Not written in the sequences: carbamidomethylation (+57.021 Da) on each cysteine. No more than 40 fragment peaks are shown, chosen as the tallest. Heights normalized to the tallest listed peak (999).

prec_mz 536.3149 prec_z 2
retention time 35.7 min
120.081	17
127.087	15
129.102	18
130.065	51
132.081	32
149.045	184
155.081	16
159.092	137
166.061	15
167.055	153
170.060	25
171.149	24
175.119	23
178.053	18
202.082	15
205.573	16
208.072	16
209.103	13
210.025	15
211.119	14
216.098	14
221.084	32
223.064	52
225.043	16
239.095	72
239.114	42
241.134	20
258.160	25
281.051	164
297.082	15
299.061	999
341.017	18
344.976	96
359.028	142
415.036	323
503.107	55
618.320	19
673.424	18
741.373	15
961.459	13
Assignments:
129.102,y1-H2O
673.424,y6
155.081,b2
127.087,a2
Putative peptide: GPMILLQATK (60%)
Observed mass: 1070.615 Da

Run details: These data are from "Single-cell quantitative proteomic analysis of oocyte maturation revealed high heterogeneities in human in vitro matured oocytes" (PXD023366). The material is from Homo sapiens. The peptides come from proteins digested with trypsin. Acquisition: HCD on Q Exactive HF.